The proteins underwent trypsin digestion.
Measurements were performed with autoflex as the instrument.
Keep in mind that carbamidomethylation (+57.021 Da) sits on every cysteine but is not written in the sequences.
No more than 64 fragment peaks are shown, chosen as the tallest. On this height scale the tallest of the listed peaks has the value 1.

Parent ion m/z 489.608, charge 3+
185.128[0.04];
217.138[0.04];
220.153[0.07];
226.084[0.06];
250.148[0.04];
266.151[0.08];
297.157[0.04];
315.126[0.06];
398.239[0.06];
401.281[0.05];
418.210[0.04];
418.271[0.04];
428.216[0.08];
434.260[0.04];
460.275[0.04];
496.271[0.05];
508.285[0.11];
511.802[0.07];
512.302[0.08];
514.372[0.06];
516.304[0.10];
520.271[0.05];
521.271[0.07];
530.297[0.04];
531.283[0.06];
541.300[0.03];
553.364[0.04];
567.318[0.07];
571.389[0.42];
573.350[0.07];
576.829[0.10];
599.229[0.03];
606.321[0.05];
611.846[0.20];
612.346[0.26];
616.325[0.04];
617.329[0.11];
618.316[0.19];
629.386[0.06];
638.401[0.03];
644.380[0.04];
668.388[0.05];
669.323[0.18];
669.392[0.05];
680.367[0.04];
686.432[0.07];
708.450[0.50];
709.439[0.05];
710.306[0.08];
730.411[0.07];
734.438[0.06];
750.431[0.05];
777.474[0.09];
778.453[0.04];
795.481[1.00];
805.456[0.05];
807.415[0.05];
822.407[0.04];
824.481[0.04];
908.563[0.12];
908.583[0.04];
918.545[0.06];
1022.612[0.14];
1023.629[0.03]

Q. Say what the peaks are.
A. internal-LA at 185.128, a2 at 217.138, internal-AEN at 315.126, y7^2 at 398.239, y3 at 401.281, y9^2 at 511.802, y9^2+i at 512.302, y4 at 514.372, y10-18^2 at 567.318, y5 at 571.389, y11^2 at 611.846, y11^2+i at 612.346, y12^2 at 668.388, y6 at 708.450, y7-18 at 777.474, y7-17 at 778.453, y7 at 795.481, y8 at 908.563, y9 at 1022.612

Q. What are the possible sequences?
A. {"MLAENISHGLLLR": "very high"}

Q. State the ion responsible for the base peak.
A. m/z 795.481 is due to y7, that is, the last 7 residues (SHGLLLR), charge 1+.

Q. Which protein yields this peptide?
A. AMP deaminase 2 (AMPD2, Q01433), residues 648 to 660.

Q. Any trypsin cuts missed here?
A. None.

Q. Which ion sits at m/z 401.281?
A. m/z 401.281 is labelled y3, which refers to the last 3 residues (LLR), charge 1+.